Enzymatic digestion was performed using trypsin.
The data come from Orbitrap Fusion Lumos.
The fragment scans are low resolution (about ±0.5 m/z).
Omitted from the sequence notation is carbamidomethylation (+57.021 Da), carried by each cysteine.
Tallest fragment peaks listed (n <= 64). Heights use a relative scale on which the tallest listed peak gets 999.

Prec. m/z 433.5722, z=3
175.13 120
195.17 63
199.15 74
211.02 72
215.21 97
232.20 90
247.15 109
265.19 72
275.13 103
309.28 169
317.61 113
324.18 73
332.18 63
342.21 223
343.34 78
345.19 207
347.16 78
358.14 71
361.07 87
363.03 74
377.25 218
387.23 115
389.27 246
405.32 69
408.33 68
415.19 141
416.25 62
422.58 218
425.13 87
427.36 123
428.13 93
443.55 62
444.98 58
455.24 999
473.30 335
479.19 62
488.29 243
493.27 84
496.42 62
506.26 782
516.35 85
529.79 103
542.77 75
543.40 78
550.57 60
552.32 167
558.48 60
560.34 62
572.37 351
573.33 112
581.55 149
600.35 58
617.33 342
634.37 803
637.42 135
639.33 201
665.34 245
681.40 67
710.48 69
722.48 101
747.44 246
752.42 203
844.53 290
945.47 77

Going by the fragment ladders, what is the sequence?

Precursor at m/z 433.5722 and 3+, hence neutral mass 1297.695 Da.

Series: y; read from: C-terminus; start: water plus a proton (19.018):
y1 175.13: +156.11 = R
y3 377.25: +202.12 = possibly A + M, or D + S, or T + T
y4 506.26: +129.01 = E
y5 634.37: +128.11 = K/Q
y6 747.44: +113.07 = L/I
y7 844.53: +97.09 = P
Going from the last y ion to the whole peptide (MH+): 454.17 = an unread stretch

b ladder, read from the N-terminal end, beginning with a proton (1.007):
b2 195.17: +194.16 = possibly G + H, or P + P
b3 342.21: +147.04 = F
b4 455.24: +113.03 = L/I
b5 552.32: +97.08 = P
b6 665.34: +113.02 = L/I

Combined: [194.16]FLPL(K/Q)E[202.12]R. These steps give only the mass of each gap. Read L as L or I.

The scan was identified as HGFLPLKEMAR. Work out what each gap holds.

HG weighs 194.080, for the gap of 194.16.
MA weighs 202.078, for the gap of 202.12.
Total: 1297.697 Da calculated, 1297.695 Da from the precursor.

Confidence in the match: 0.99
Annotation: y1 at 175.13, b2 at 195.17, y5++ at 317.61, b3 at 342.21, y3 at 377.25, b4 at 455.24, y4-H2O at 488.29, y4 at 506.26, b5 at 552.32, y10-H2O++ at 572.37, y10++ at 581.55, y5-NH3 at 617.33, y5 at 634.37, b6 at 665.34, y6 at 747.44, y7 at 844.53